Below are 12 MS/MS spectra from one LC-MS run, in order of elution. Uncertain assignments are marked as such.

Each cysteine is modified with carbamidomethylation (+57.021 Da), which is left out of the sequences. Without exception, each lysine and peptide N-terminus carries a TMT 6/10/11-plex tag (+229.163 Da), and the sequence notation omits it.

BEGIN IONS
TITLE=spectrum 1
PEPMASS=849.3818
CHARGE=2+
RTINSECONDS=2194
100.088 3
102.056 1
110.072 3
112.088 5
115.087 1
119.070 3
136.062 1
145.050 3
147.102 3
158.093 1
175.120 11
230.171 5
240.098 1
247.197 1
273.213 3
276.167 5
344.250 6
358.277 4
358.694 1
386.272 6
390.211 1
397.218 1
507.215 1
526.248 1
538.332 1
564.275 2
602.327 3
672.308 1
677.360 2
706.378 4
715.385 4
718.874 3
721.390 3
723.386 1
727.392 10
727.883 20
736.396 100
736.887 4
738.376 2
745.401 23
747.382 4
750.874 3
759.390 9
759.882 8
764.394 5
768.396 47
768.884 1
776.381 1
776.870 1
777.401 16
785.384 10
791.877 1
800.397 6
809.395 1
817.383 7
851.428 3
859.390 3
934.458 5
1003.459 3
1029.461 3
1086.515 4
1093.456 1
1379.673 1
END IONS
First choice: RM[Oxidation]S[Phospho]M[Oxidation]SSISSGSAR
Reliability: 0.85
Formula: C59[13C]4H114N20[15N]O27PS2 | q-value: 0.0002
Peaks accounted for: {"175.120": "y1 +R", "390.211": "y4 +GSA", "564.275": "y6 +SS", "677.360": "y7 +I", "764.394": "y8 +S", "851.428": "y9 +S", "386.272": "b1 +R", "158.093": "y1-NH3", "934.458": "y10-CH4SO", "602.327": "b3-H3PO4", "358.277": "a1", "672.308": "a3", "800.397": "precursor-H3PO4^2+", "817.383": "precursor-CH4SO^2+", "112.088": "imm R-NH3", "230.171": "whole tag"}

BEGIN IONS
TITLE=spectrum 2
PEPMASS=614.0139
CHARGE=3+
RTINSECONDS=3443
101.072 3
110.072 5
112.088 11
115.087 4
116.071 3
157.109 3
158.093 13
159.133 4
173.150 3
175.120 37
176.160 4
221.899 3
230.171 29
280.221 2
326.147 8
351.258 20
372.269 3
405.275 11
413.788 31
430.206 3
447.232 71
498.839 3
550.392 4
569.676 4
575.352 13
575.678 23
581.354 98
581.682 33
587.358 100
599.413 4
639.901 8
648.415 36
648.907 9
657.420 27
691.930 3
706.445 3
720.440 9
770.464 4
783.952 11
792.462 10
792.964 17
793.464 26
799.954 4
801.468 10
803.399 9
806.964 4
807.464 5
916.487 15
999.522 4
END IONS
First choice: KRT[Phospho]LGLADSGQR
Reliability: 0.99
Formula: C69[13C]8H137N22[15N]2O25P | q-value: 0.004
Peaks accounted for: {"175.120": "y1 +R", "447.232": "y4 +SGQ", "803.399": "y8", "916.487": "y9 +L", "372.269": "b2^2+ +KR", "157.109": "y1-H2O", "158.093": "y1-NH3", "430.206": "y4-NH3", "999.522": "y10-H3PO4", "413.788": "b3-H3PO4^2+", "498.839": "b5-H3PO4^2+", "648.415": "b8-H3PO4^2+", "691.930": "b9-H3PO4^2+", "720.440": "b10-H3PO4^2+", "581.354": "precursor-H3PO4^3+", "101.072": "imm Q", "112.088": "imm R-NH3", "230.171": "whole tag"}

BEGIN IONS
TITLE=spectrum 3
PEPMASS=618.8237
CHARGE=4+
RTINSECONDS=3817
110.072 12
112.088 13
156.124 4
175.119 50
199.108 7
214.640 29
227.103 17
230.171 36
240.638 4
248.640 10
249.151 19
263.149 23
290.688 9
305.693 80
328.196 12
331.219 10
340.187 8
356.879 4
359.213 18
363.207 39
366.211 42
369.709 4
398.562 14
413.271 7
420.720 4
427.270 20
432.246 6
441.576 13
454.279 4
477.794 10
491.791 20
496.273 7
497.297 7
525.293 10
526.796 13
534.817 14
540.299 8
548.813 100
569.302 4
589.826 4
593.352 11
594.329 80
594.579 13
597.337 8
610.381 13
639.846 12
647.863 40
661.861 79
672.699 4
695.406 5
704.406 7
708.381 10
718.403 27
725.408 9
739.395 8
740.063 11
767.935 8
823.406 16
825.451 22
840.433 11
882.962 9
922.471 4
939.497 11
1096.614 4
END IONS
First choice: EHKENPELVDDLS[Phospho]PRR
Reliability: 0.99
Formula: C97[13C]8H173N28[15N]2O36P | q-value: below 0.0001
Peaks accounted for: {"175.119": "y1 +R", "331.219": "y2 +R", "214.640": "y3^2+ +P", "359.213": "b1 +E", "496.273": "b2 +H", "248.640": "b2^2+", "427.270": "b3^2+ +K", "491.791": "b4^2+ +E", "328.196": "b4^3+", "1096.614": "b5 +N", "548.813": "b5^2+", "366.211": "b5^3+", "597.337": "b6^2+ +P", "398.562": "b6^3+", "661.861": "b7^2+ +E", "441.576": "b7^3+", "718.403": "b8^2+ +L", "767.935": "b9^2+ +V", "825.451": "b10^2+ +D", "882.962": "b11^2+ +D", "939.497": "b12^2+ +L", "497.297": "y4-H3PO4", "249.151": "y4-H3PO4^2+", "610.381": "y5-H3PO4", "305.693": "y5-H3PO4^2+", "725.408": "y6-H3PO4", "363.207": "y6-H3PO4^2+", "840.433": "y7-H3PO4", "420.720": "y7-H3PO4^2+", "526.796": "y9-H3PO4^2+", "639.846": "y11-H3PO4^2+", "540.299": "b5-NH3^2+", "594.329": "precursor-H3PO4^4+", "199.108": "internal-PE-CO", "227.103": "internal-PE", "340.187": "internal-PEL", "110.072": "imm H", "112.088": "imm R-NH3", "230.171": "whole tag", "594.579": "precursor-H3PO4^4+ isotope"}

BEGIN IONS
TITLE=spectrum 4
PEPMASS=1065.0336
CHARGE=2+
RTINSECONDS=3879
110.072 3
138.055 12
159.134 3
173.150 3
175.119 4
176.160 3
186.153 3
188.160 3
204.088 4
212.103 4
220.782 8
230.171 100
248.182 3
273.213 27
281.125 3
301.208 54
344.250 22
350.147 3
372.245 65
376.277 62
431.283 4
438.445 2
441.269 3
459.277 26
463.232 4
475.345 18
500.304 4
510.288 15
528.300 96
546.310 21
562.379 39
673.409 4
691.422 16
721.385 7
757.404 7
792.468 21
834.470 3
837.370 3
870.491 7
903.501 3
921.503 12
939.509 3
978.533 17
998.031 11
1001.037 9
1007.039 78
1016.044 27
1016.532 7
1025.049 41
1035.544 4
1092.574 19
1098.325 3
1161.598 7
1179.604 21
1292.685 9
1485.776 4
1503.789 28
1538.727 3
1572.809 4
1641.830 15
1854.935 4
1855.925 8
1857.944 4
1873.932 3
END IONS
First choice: AASSPNLS[Phospho]NGETESVK
Reliability: 0.65
Runners-up: AASS[Phospho]PNLSNGETESVK, probability 0.30
Same sequence; the site is what is uncertain.
Peaks accounted for, assuming the first: {"376.277": "y1 +K", "475.345": "y2 +V", "562.379": "y3 +S", "691.422": "y4 +E", "792.468": "y5 +T", "921.503": "y6 +E", "978.533": "y7 +G", "1092.574": "y8 +N", "301.208": "b1 +A", "372.245": "b2 +A", "459.277": "b3 +S", "546.310": "b4 +S", "757.404": "b6 +PN", "870.491": "b7 +L", "673.409": "y4-H2O", "903.501": "y6-H2O", "1161.598": "y9-H3PO4", "1485.776": "y12-H3PO4", "1572.809": "y13-H3PO4", "441.269": "b3-H2O", "528.300": "b4-H2O", "939.509": "b8-H3PO4", "273.213": "a1", "344.250": "a2", "431.283": "a3", "1016.044": "precursor-H3PO4^2+", "212.103": "internal-PN", "230.171": "whole tag"}

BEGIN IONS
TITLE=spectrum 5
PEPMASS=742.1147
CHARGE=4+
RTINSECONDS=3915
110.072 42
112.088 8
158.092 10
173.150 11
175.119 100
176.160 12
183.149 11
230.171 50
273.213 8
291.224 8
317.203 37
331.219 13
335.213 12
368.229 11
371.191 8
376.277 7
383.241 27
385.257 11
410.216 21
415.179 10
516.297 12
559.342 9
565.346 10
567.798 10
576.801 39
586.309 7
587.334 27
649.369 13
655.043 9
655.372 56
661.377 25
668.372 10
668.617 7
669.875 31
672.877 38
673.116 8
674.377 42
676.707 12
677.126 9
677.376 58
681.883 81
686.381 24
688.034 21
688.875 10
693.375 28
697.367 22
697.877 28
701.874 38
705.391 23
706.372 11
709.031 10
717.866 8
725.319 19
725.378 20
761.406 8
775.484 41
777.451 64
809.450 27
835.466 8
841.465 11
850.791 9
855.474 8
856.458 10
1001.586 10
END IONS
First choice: TQGASSPRS[Phospho]S[Phospho]PSHTISRPIPM[Oxidation]PIR
Reliability: 0.50
Runners-up: TQGASS[Phospho]PRSS[Phospho]PSHTISRPIPM[Oxidation]PIR, probability 0.20
Same sequence; the site is what is uncertain.
Peaks accounted for, assuming the first: {"175.119": "y1 +R", "385.257": "y3 +PI", "809.450": "y14^2+", "331.219": "b1 +T", "516.297": "b3 +QG", "587.334": "b4 +A", "674.377": "b5 +S", "761.406": "b6 +S", "158.092": "y1-NH3", "368.229": "y3-NH3", "565.346": "y5-CH4SO", "775.484": "y7-CH4SO", "777.451": "y14-CH4SO^2+", "559.342": "a4", "110.072": "imm H", "112.088": "imm R-NH3", "230.171": "whole tag"}

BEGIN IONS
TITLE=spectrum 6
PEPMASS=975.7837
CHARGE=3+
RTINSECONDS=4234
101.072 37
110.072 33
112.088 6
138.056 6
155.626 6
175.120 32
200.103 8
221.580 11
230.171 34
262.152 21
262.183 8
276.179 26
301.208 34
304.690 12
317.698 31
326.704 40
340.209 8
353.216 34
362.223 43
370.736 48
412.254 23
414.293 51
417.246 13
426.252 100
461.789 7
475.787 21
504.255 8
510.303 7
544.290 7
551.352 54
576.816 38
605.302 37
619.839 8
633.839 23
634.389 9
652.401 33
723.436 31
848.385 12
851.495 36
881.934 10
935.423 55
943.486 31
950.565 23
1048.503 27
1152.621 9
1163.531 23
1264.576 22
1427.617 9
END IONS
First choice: ALHTAQVSDNVS[Phospho]ETDISNETQNSR
Reliability: 0.90
Runners-up: ALHTAQVSDNVSET[Phospho]DISNETQNSR, probability 0.05
Same sequence; the site is what is uncertain.
Formula: C112[13C]4H191N35[15N]O50P | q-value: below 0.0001
Peaks accounted for, assuming the first: {"175.120": "y1 +R", "262.152": "y2 +S", "504.255": "y4 +QN", "605.302": "y5 +T", "848.385": "y7 +NE", "935.423": "y8 +S", "1048.503": "y9 +I", "1163.531": "y10 +D", "1264.576": "y11 +T", "301.208": "b1 +A", "414.293": "b2 +L", "551.352": "b3 +H", "276.179": "b3^2+", "652.401": "b4 +T", "326.704": "b4^2+", "723.436": "b5 +A", "362.223": "b5^2+", "851.495": "b6 +Q", "426.252": "b6^2+", "950.565": "b7 +V", "475.787": "b7^2+", "1152.621": "b9 +SD", "576.816": "b9^2+", "633.839": "b10^2+ +N", "634.389": "b4-H2O", "317.698": "b4-H2O^2+", "353.216": "b5-H2O^2+", "417.246": "b6-H2O^2+", "200.103": "internal-AQ", "101.072": "imm Q", "110.072": "imm H", "112.088": "imm R-NH3", "230.171": "whole tag"}

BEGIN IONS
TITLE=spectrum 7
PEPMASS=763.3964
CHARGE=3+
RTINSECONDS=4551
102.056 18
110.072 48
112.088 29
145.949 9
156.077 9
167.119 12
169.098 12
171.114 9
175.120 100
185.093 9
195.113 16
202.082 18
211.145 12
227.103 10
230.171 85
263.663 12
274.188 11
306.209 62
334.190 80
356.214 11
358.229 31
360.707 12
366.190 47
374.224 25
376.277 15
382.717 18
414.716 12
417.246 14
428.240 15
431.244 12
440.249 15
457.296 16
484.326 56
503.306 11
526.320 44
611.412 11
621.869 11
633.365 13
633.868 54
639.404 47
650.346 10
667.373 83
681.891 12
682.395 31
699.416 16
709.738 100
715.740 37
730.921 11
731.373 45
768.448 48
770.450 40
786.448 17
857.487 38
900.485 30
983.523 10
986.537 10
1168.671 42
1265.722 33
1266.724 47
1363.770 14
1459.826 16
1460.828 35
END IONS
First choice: M[Oxidation]DRT[Phospho]PPPPTLSPAAVTVGR
Reliability: 0.90
Formula: C93[13C]4H164N26[15N]O32PS | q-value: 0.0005
Peaks accounted for: {"175.120": "y1 +R", "770.450": "y8", "857.487": "y9 +S", "1168.671": "y12 +PTL", "1265.722": "y13 +P", "633.365": "y13^2+", "681.891": "y14^2+ +P", "1459.826": "y15 +P", "731.373": "b4-H3PO4", "366.190": "b4-H3PO4^2+", "414.716": "b5-H3PO4^2+", "440.249": "internal-PAAVT", "112.088": "imm R-NH3", "230.171": "whole tag", "1266.724": "y13 isotope"}

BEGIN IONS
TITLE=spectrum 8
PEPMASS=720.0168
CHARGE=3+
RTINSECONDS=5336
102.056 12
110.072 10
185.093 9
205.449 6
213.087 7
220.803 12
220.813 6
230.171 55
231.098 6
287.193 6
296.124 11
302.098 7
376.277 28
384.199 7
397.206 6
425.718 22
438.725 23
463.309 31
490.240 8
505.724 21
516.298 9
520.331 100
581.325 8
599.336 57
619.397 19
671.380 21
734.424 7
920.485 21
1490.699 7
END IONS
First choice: GQTT[Phospho]PDTEVADDVGSK
Reliability: 0.90
Runners-up: GQTTPDT[Phospho]EVADDVGSK, probability 0.05
Same sequence; the site is what is uncertain.
Formula: C81[13C]8H147N20[15N]2O37P | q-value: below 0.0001
Peaks accounted for, assuming the first: {"376.277": "y1 +K", "463.309": "y2 +S", "520.331": "y3 +G", "619.397": "y4 +V", "734.424": "y5 +D", "920.485": "y7 +AD", "287.193": "b1 +G", "516.298": "b3 +QT", "599.336": "b4-H3PO4", "185.093": "internal-PD-CO", "213.087": "internal-PD", "231.098": "internal-TE", "302.098": "internal-ADD", "102.056": "imm E", "230.171": "whole tag"}

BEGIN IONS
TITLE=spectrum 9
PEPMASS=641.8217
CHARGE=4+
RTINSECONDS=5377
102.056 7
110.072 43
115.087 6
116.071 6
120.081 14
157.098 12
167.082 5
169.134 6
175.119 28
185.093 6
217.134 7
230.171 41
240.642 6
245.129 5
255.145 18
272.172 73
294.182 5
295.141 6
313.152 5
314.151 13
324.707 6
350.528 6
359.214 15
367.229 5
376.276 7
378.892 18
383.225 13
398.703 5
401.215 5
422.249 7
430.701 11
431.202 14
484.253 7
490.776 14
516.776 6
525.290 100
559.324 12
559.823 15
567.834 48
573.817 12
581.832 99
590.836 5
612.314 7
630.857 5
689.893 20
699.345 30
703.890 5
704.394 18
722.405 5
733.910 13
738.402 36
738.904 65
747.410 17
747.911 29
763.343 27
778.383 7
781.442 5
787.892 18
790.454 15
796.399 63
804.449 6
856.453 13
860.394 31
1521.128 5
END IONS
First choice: ELTNRHS[Phospho]LPFSLPSQM[Oxidation]EPR
Reliability: 0.98
Formula: C105[13C]4H176N30[15N]O36PS
Peaks accounted for: {"175.119": "y1 +R", "272.172": "y2 +P", "401.215": "y3 +E", "763.343": "y6 +SQM[Oxidation]", "860.394": "y7 +P", "430.701": "y7^2+", "359.214": "b1 +E", "422.249": "b5^2+", "490.776": "b6^2+ +H", "796.399": "b11^2+", "255.145": "y2-NH3", "484.253": "y4-CH4SO", "612.314": "y5-CH4SO", "699.345": "y6-CH4SO", "398.703": "y7-CH4SO^2+", "525.290": "b7-H3PO4^2+", "581.832": "b8-H3PO4^2+", "703.890": "b10-H3PO4^2+", "747.410": "b11-H3PO4^2+", "157.098": "internal-PS-CO", "167.082": "internal-PS-H2O", "185.093": "internal-PS", "217.134": "internal-PF-CO", "245.129": "internal-PF", "295.141": "internal-PSQ-H2O", "313.152": "internal-PSQ", "102.056": "imm E", "110.072": "imm H", "120.081": "imm F", "230.171": "whole tag", "747.911": "b11-H3PO4^2+ isotope"}

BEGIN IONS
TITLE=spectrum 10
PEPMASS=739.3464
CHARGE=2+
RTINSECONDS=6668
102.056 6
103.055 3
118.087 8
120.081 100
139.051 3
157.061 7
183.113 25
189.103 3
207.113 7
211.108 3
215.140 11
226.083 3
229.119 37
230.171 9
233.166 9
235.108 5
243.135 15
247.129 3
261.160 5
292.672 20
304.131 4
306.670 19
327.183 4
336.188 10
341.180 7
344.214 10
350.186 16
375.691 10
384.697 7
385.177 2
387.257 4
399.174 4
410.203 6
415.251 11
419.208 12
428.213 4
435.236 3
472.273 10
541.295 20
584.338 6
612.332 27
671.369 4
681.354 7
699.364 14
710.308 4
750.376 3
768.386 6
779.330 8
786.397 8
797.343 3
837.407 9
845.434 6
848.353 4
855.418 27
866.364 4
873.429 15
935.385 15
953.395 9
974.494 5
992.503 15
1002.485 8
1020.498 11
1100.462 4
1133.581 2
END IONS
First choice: NAGS[Phospho]ASSSFLEV
Reliability: 0.99
Formula: C57[13C]4H98N14[15N]O25P
Peaks accounted for: {"118.087": "y1 +V", "247.129": "y2 +E", "681.354": "y6", "768.386": "y7 +S", "344.214": "b1 +N", "415.251": "b2 +A", "472.273": "b3 +G", "710.308": "b5 +S[Phospho]A", "797.343": "b6 +S", "229.119": "y2-H2O", "750.376": "y7-H2O", "541.295": "b4-H3PO4", "612.332": "b5-H3PO4", "699.364": "b6-H3PO4", "779.330": "b6-H2O", "786.397": "b7-H3PO4", "866.364": "b7-H2O", "873.429": "b8-H3PO4", "953.395": "b8-H2O", "1020.498": "b9-H3PO4", "1100.462": "b9-H2O", "1133.581": "b10-H3PO4", "387.257": "a2", "207.113": "internal-SF-CO", "215.140": "internal-LE-CO", "233.166": "internal-FL-CO", "235.108": "internal-SF", "243.135": "internal-LE", "261.160": "internal-FL", "102.056": "imm E", "120.081": "imm F", "230.171": "whole tag"}

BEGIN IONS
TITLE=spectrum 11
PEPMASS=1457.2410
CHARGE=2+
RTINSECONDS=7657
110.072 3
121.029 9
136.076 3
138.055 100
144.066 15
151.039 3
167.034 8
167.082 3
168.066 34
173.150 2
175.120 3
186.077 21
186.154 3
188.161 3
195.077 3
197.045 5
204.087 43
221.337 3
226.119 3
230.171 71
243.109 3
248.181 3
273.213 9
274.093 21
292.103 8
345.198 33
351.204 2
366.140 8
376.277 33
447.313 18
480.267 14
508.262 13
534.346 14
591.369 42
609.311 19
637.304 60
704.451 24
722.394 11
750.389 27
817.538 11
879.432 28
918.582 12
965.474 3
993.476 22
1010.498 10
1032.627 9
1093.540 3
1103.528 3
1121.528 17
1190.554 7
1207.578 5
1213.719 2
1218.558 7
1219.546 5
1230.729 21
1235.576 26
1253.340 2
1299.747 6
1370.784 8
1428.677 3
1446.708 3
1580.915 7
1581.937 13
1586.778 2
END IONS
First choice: DYEIENQNPLAS[Phospho]PTNTLLGSAK
Reliability: 0.99
Formula: C118[13C]8H204N29[15N]2O45P | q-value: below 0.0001
Peaks accounted for: {"376.277": "y1 +K", "447.313": "y2 +A", "534.346": "y3 +S", "591.369": "y4 +G", "704.451": "y5 +L", "817.538": "y6 +L", "918.582": "y7 +T", "1032.627": "y8 +N", "1230.729": "y10 +PT", "345.198": "b1 +D", "508.262": "b2 +Y", "637.304": "b3 +E", "750.389": "b4 +I", "879.432": "b5 +E", "993.476": "b6 +N", "1121.528": "b7 +Q", "1235.576": "b8 +N", "1299.747": "y11-H3PO4", "1370.784": "y12-H3PO4", "1580.915": "y14-H3PO4", "1103.528": "b7-H2O", "1218.558": "b8-NH3", "1428.677": "b10-NH3", "480.267": "a2", "609.311": "a3", "722.394": "a4", "965.474": "a6", "1093.540": "a7", "1207.578": "a8", "243.109": "internal-NQ", "136.076": "imm Y", "230.171": "whole tag"}

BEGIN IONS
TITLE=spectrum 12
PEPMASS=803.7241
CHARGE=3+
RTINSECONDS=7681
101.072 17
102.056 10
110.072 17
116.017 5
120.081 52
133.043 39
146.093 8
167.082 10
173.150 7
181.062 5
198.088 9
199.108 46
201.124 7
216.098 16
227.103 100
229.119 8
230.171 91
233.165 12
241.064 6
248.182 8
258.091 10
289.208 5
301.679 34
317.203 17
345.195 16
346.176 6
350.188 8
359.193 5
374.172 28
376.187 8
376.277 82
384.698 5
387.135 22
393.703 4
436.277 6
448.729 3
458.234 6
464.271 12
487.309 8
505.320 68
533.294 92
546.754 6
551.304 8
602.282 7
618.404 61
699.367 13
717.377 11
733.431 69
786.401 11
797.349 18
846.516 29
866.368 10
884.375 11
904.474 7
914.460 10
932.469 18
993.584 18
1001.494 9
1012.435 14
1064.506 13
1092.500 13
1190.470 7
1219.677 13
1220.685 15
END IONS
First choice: SFS[Phospho]PSSQCPEFLDLEK
Reliability: 0.85
Runners-up: SFSPS[Phospho]SQCPEFLDLEK, probability 0.10
Same sequence; the site is what is uncertain.
Formula: C98[13C]8H164N21[15N]2O36PS
Peaks accounted for, assuming the first: {"376.277": "y1 +K", "505.320": "y2 +E", "618.404": "y3 +L", "733.431": "y4 +D", "846.516": "y5 +L", "993.584": "y6 +F", "1219.677": "y8 +PE", "317.203": "b1 +S", "464.271": "b2 +F", "1190.470": "b8", "487.309": "y2-H2O", "533.294": "b3-H3PO4", "717.377": "b5-H3PO4", "797.349": "b5-H2O", "884.375": "b6-H2O", "932.469": "b7-H3PO4", "1012.435": "b7-H2O", "1092.500": "b8-H3PO4", "289.208": "a1", "436.277": "a2", "198.088": "internal-SQ-H2O", "199.108": "internal-PE-CO", "201.124": "internal-LD-CO", "216.098": "internal-SQ", "227.103": "internal-PE", "229.119": "internal-LD", "258.091": "internal-CP", "374.172": "internal-PEF", "376.187": "internal-FLD", "387.135": "internal-CPE", "602.282": "internal-PEFLD", "101.072": "imm Q", "102.056": "imm E", "120.081": "imm F", "133.043": "imm C(cam)", "230.171": "whole tag", "1220.685": "y8 isotope"}

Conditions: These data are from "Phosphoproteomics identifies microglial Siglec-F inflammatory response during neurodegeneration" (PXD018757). In terms of species, the sample is from Mus musculus. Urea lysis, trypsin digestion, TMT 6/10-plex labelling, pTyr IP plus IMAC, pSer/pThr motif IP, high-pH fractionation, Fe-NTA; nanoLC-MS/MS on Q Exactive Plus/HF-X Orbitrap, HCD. Sample conditions: method: TMT labelled, phosphopeptide enrichment, LC-MS/MS. Digestion of the proteins employed trypsin. Fragmentation mode: HCD.